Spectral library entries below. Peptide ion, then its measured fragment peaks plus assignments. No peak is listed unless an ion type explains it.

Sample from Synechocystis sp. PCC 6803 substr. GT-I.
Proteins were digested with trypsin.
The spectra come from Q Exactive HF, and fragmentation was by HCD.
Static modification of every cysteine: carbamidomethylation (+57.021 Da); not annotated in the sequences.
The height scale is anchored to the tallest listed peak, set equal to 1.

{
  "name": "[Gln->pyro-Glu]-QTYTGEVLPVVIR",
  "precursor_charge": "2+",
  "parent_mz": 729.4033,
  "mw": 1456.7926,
  "peak_mz": [136.0758, 159.0766, 169.1337, 175.1192, 183.1491, 187.0714, 197.1286, 211.1446, 229.1182, 237.1234, 247.1086, 265.1182, 286.1396, 288.1194, 288.2029, 296.1972, 348.1550, 358.1398, 370.2455, 376.1504, 387.1875, 387.2711, 449.2027, 451.1822, 459.1875, 477.1983, 516.2090, 534.2202, 566.3663, 583.3929, 645.2517, 663.2626, 696.4767, 762.3269, 795.5449, 924.5880, 963.5993, 981.6089, 1082.6598],
  "intensity": [0.46, 0.08, 0.05, 0.16, 0.04, 0.04, 0.09, 0.04, 0.04, 0.12, 0.06, 0.07, 0.09, 0.24, 0.13, 0.04, 0.03, 0.08, 0.03, 0.08, 0.08, 0.07, 0.05, 0.04, 0.30, 0.39, 0.30, 0.11, 0.03, 1.00, 0.11, 0.24, 0.69, 0.06, 0.64, 0.19, 0.03, 0.53, 0.07],
  "ann": ["Imm-Y", "internal TG", "internal PV-CO", "y1", "internal LP-CO", "internal GE", "internal PV", "internal LP", "internal EV", "internal TY-CO", "internal TY-H2O", "internal TY", "internal GEV", "internal TGE", "y2", "internal PVV", "a3", "b3-H2O", "y3-NH3", "b3", "internal TGEV", "y3", "a4", "internal YTGE", "b4-H2O", "b4", "b5-H2O", "b5", "y5-NH3", "y5", "b6-H2O", "b6", "y6", "b7", "y7", "y8", "y9-H2O", "y9", "y10"]
}
Reliability: almost certain

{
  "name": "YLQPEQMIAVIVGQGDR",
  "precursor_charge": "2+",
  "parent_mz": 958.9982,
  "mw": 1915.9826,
  "peak_mz": [136.0758, 175.1192, 227.1026, 242.1502, 249.1599, 277.1548, 347.1676, 355.1612, 405.2134, 486.2017, 532.2474, 599.2886, 631.3156, 670.3198, 744.4005, 748.3797, 756.8963, 811.9197, 843.4682, 890.4042, 914.5058, 1027.5909, 1158.6321, 1269.6592, 1286.6895, 1415.7284, 1495.7603, 1512.7854, 1640.8364],
  "intensity": [0.18, 0.05, 0.04, 0.04, 0.25, 0.20, 0.04, 0.19, 0.11, 0.09, 0.18, 0.06, 0.15, 0.06, 0.24, 0.02, 0.08, 0.24, 0.17, 0.02, 0.43, 0.24, 0.18, 0.02, 0.12, 0.05, 0.03, 1.00, 0.02],
  "ann": ["Imm-Y", "y1", "internal PE", "internal LQ", "a2", "b2", "y3", "internal QPE", "b3", "internal PEQM", "y5", "internal PEQMI", "b5", "internal PEQMIA", "y7", "y14-NH3²⁺", "y14²⁺", "y15-H2O²⁺", "y8", "b7", "y9", "y10", "y11", "b11-NH3", "b11", "y13", "y14-NH3", "y14", "y15"]
}
Reliability: almost certain